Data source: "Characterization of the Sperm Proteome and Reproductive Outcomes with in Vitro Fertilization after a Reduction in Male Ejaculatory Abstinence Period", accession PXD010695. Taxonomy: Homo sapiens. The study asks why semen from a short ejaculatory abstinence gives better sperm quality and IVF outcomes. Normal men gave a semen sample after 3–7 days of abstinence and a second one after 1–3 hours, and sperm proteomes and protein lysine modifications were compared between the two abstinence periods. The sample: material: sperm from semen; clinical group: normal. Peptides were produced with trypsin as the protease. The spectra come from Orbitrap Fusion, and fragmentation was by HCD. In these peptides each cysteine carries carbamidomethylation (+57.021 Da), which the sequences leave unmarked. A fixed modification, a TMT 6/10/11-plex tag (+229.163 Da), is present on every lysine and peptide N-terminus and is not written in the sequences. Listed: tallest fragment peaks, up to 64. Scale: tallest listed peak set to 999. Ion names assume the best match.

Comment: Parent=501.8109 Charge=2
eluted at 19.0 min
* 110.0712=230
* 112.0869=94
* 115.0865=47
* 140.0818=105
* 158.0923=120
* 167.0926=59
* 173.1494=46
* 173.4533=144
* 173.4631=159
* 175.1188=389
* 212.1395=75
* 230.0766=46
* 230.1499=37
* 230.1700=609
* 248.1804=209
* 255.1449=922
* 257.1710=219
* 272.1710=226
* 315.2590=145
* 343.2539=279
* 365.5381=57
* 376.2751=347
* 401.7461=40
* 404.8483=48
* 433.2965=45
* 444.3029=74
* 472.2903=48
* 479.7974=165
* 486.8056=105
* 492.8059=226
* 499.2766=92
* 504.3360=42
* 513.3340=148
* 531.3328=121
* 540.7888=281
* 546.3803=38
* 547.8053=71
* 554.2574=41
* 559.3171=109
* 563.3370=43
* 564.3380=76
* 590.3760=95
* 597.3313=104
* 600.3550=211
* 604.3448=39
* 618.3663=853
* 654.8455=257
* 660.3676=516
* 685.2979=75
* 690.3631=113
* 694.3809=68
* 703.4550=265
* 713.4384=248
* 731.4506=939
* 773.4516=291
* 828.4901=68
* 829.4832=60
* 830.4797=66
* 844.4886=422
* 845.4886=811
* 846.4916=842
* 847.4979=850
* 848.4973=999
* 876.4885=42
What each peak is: b5 at 731.4506 | y2-NH3 at 255.1449 | b4 at 618.3663 | cleaved tag at 230.1700 | y6 at 660.3676 | y1 at 175.1188 | b1 at 343.2539 | a5 at 703.4550 | b5-H2O at 713.4384 | p-H2O 2+ at 492.8059 | y2 at 272.1710 | b4-H2O at 600.3550 | a1 at 315.2590 | b3 at 531.3328 | y1-NH3 at 158.0923 | y5 at 559.3171 | immonium R-NH3 at 112.0869 | b2 at 444.3029 | y4 at 472.2903
Putative peptide: LTSSLPR (confidence 99%)
Mods: only the fixed ones; Chemical formula: C41[13C]4H80N11[15N]O13; Theoretical neutral mass: 1001.6072 Da; Precursor error: +0.0 ppm; Intensity explained: 44%; Bond coverage: 6 of 6; From protein: Protein MENT (MENT, Q9BUN1); Taxon: Homo sapiens; Measured neutral mass: 1001.607 Da